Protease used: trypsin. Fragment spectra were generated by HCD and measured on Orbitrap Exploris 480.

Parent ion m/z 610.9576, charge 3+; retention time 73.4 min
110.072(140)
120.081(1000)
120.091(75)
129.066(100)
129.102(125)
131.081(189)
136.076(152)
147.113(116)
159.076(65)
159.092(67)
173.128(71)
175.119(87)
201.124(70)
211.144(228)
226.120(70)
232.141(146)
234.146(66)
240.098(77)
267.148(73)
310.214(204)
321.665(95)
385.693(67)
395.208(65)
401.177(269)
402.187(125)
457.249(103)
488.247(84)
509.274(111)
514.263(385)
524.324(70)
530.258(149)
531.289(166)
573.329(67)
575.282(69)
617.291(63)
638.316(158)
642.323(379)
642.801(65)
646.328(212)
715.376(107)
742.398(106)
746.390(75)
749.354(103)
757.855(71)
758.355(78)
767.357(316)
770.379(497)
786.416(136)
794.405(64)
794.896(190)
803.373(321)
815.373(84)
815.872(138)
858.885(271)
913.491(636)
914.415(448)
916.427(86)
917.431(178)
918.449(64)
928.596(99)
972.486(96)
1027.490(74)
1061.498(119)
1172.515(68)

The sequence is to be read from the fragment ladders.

The neutral mass of the precursor (m/z 610.9576, 3+) is 1829.851 Da.

Here is the y series, read from the C-terminus and starting from water plus a proton (19.018):
y1 147.113: +128.095 = K
y2 234.146: +87.033 = S
y4 509.274: +275.128 = tentatively F + Q, or K + M(+15.99), order unknown
y5 638.316: +129.042 = E
y6 767.357: +129.041 = E
y8 1061.498: +294.141 = a gap consistent with F + F
Last y ion to whole peptide (MH+): 769.36 = a gap, not read here

b ladder as read from the N-terminus, with a proton (1.007) as the base:
b(n) 401.177: +400.170 = a gap, not read here
b(n) 514.263: +113.086 = L/I
b(n) 642.323: +128.060 = Q
b(n) 770.379: +128.056 = Q

Putting the steps together: [400.170]LQQ[294.141]EE[275.128]SK. This is not a full sequence. L is written for L/I.

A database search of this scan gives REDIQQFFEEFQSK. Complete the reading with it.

400.170 = RED (calculated 400.171)
294.141 = FF (calculated 294.137)
275.128 = FQ (calculated 275.127)
Whole peptide: calculated 1829.858 Da, measured 1829.851.

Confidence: very likely
Interpreted peaks: 120.081 is Imm-F; 129.102 is y1-H2O; 147.113 is y1; 234.146 is y2; 321.665 is b5^2+; 385.693 is b6^2+; 401.177 is b3; 509.274 is y4; 514.263 is b4; 638.316 is y5; 642.323 is b5; 749.354 is y6-H2O; 767.357 is y6; 770.379 is b6; 1061.498 is y8; 1172.515 is y9-NH3